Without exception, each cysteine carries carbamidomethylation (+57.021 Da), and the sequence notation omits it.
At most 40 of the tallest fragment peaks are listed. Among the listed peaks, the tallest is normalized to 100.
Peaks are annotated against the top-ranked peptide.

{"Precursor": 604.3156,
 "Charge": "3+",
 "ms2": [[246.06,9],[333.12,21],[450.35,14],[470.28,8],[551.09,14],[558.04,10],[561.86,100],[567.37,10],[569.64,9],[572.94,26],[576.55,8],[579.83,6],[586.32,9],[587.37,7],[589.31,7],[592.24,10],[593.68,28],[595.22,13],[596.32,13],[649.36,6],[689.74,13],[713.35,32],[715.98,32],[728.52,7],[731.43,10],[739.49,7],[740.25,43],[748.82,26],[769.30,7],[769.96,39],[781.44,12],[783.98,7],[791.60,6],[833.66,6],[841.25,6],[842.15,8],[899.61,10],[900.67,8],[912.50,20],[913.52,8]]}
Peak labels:
mz,ion
333.12,y2
450.35,y7(2+)
551.09,y14(3+) or y9(2+)
561.86,b10(2+)
579.83,y10(2+)
713.35,y12(2+)
740.25,b13(2+)
781.44,b7
899.61,y7
912.50,b8
913.52,b8 iso1
Leading candidate: CLIHEGAMPIKVEWK
How sure: very high
Chemical formula: C82H131N21O21S2
Calculated monoisotopic mass: 1809.9270 Da
Share of listed intensity explained: 44%
Bonds covered: 6 of 14
Protein: Basement membrane-specific heparan sulfate proteoglycan core protein (Hspg2, Q05793)
Position in protein: 2365-2379
Organism: Mus musculus
Measured neutral mass: 1809.925 Da
Order not shown by the fragments: C1-I3, H4-E5, G6-A7, P9-I10, K11-E13, W14-K15

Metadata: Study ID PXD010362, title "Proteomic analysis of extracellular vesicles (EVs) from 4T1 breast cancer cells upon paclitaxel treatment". Source species: Mus musculus. The spectra were recorded on LTQ Orbitrap Elite. MS2 resolution: low (0.5 m/z tolerance).